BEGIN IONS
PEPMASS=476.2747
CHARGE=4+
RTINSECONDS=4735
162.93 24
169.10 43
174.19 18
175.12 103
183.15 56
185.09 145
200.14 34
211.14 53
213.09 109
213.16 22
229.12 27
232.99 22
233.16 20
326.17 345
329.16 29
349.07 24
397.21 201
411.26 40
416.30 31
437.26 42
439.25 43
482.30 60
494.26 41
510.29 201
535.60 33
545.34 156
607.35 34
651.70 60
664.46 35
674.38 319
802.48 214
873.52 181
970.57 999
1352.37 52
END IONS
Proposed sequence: APLDIPIPDPAKEELKR - firm
Calculated mass: 1901.0622 Da | Mass error: +3.9 ppm | Bonds covered: 11 of 16 | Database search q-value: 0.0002 | Order not shown by the fragments: A1-P2, L3-D4, I7-D9, L15-K16
Peak annotations: 169.10 (b2), 175.12 (y1), 183.15 (internal PL-CO), 185.09 (internal PD-CO), 200.14 (y3-NH3^2), 211.14 (internal PL), 213.09 (internal PD), 229.12 (internal LD), 326.17 (internal PLD), 397.21 (b4), 416.30 (y3), 437.26 (y7^2), 482.30 (a5), 510.29 (b5), 545.34 (y4), 607.35 (b6), 674.38 (y5), 802.48 (y6), 873.52 (y7), 970.57 (y8)

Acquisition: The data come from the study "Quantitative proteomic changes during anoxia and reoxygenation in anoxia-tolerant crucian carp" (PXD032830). Conditions of this sample: organism: Carassius carassius. Protease: trypsin. Data acquired on Q Exactive.